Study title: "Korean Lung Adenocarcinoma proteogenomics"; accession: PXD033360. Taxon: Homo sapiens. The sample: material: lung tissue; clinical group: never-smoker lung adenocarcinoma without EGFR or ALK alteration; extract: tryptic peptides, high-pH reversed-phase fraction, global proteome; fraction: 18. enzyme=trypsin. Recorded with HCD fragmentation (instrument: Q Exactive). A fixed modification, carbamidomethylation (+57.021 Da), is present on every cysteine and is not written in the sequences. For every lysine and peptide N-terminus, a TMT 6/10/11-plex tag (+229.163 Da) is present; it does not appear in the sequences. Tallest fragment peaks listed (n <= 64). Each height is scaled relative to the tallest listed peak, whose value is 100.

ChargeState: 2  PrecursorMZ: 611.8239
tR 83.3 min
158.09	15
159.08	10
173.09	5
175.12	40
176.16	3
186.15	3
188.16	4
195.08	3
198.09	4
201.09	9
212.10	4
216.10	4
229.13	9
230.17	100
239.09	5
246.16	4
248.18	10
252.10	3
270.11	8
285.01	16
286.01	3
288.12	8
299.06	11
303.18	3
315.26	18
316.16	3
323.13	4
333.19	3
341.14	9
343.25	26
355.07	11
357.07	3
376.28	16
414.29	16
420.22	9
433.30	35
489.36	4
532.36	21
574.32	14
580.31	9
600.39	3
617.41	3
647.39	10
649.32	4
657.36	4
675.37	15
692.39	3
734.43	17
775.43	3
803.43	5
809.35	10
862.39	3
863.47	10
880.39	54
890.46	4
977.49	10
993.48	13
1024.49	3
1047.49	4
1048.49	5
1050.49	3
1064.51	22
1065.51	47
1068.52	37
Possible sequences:
#1 IACTQSSAR (prob. 0.99)
Molecular formula: C46[13C]4H88N15[15N]O17S; Precursor error: -0.5 ppm; Matched intensity: 47%; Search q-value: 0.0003; Species: Homo sapiens; Stretches of unproven order: none
Assigned peaks:
158.09: y1-NH3
175.12: y1
229.13: y2-NH3
230.17: whole tag
246.16: y2
315.26: a1
316.16: y3-NH3
333.19: y3
343.25: b1
414.29: b2
420.22: y4
574.32: b3
649.32: y6
657.36: b4-H2O
675.37: b4
775.43: a5
803.43: b5
809.35: y7
862.39: y8-H2O
880.39: y8
890.46: b6
977.49: b7